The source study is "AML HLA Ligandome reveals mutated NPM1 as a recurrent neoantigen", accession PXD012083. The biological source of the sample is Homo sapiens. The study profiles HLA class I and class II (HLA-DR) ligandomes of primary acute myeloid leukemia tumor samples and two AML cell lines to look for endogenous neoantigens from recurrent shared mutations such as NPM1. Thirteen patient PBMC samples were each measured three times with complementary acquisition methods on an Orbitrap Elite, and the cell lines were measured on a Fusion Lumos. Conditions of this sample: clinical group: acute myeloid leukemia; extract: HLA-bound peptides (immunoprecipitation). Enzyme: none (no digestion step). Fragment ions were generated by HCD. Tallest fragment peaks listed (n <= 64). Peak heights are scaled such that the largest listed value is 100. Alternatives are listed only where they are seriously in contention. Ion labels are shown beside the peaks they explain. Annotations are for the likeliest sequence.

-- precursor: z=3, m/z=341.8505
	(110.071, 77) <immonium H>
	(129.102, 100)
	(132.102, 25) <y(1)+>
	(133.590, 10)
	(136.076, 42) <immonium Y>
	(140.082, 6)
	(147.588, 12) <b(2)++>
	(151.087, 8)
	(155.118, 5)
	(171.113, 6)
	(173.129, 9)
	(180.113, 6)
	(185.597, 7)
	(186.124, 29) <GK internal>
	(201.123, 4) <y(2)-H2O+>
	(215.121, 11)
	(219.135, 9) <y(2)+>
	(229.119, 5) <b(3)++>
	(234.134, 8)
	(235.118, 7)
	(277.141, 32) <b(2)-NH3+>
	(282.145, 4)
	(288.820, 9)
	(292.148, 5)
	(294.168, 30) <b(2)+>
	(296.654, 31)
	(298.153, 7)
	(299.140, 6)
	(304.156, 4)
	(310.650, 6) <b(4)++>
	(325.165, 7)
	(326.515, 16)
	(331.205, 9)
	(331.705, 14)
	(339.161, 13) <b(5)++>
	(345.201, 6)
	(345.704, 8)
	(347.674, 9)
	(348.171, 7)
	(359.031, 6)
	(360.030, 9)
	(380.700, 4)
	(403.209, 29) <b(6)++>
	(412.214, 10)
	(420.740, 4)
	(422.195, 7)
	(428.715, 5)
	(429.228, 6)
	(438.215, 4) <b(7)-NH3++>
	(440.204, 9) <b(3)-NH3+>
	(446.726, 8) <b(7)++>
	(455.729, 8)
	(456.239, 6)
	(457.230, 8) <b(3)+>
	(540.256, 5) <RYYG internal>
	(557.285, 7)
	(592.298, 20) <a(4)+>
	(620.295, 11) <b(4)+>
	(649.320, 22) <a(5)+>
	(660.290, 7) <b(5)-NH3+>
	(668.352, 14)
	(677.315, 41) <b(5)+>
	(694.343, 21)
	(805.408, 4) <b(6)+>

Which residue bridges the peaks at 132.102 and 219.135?
Measured gap 87.033 versus residue mass 87.032: a match to serine (S).

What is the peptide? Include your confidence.
#1 HRYYGKSL: 0.99

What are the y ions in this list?
y1 and y2.

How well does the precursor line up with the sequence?
Theory gives m/z 341.8505; the error is then -0.1 ppm.